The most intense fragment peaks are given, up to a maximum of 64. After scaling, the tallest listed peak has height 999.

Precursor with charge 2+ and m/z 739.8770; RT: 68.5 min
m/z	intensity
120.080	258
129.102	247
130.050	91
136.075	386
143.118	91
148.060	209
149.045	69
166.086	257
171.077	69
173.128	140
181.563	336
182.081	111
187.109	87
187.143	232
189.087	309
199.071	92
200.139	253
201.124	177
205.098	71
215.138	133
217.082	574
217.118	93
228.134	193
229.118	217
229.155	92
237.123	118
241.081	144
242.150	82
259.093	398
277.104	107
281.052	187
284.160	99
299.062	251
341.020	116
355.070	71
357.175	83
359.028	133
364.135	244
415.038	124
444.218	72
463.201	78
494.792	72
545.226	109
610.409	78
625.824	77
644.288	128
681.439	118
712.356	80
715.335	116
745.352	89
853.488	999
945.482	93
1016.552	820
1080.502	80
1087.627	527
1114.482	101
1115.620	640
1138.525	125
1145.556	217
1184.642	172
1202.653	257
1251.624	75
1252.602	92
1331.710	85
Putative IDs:
1. NLIRIAGDYVSEE [firm, 99%]
PTMs: none
Molecular formula: C64H103N17O23
Monoisotopic mass: 1477.7413 Da
Error: -1.2 ppm
Share of listed intensity explained: 56%
Backbone bonds with an ion: 8 of 12
Peak labels: 148.060 (y1), 277.104 (y2), 364.135 (y3), 463.201 (y4), 1251.624 (y11), 228.134 (b2), 610.409 (b5), 681.439 (b6), 853.488 (b8), 1016.552 (b9), 1115.620 (b10), 1202.653 (b11), 130.050 (y1-H2O), 259.093 (y2-H2O), 1184.642 (b11-H2O), 200.139 (a2), 1087.627 (a10), 187.109 (VS internal), 189.087 (SE-CO internal), 199.071 (SE-H2O internal), 217.082 (SE internal), 242.150 (IAG internal), 357.175 (IAGD internal), 136.075 (immonium Y)

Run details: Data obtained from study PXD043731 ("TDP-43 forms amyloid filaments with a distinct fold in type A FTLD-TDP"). Sample from Homo sapiens. The study determines cryo-EM structures of assembled TDP-43 filaments from prefrontal cortex of individuals with type A FTLD-TDP. Mass spectrometry of the sarkosyl-insoluble, pronase-treated filament fraction was used to identify post-translational modifications of assembled TDP-43. The two runs are STAGE-tip fractions of chymotryptic digests; there is no control group. Peptides were produced with chymotrypsin as the protease. Acquisition: HCD on Orbitrap Eclipse.